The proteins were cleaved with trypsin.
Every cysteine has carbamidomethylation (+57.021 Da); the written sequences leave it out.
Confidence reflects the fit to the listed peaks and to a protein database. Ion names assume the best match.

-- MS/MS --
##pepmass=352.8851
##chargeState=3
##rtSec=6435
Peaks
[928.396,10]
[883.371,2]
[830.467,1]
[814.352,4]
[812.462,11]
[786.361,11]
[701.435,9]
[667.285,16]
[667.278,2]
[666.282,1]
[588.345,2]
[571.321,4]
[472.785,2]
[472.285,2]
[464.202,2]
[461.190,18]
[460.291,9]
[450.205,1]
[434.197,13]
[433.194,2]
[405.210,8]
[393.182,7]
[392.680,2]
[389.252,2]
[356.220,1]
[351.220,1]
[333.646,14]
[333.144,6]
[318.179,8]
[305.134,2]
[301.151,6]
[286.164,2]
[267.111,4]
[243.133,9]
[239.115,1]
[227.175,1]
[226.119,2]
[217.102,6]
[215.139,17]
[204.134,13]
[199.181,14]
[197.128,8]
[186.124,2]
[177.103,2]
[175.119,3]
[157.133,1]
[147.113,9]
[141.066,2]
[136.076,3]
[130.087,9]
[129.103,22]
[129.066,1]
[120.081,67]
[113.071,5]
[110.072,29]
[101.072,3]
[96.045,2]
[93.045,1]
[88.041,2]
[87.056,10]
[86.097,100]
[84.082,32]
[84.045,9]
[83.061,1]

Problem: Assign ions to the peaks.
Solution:
84.045: imm(E-H2O)
84.082: imm(K-NH3)
86.097: imm(L/I)
87.056: imm(N)
101.072: imm(Q)
129.103: y1-H2O
130.087: y1-NH3
147.113: y1
199.181: a2
227.175: b2
286.164: y5-NH3++
351.220: y6++
356.220: b3
389.252: y3
460.291: y4
472.285: y8++
571.321: y5-NH3
588.345: y5
701.435: y6
812.462: y7-H2O
830.467: y7

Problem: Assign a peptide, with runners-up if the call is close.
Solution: IIELQANKK
Probability correct: 0.99

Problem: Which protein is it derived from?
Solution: 3-hydroxyacyl-[acyl-carrier-protein] dehydratase FabZ (fabZ, O25928, Helicobacter pylori), residues 33 to 41.

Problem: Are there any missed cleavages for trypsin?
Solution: Missed cleavage count: 1; located after K8.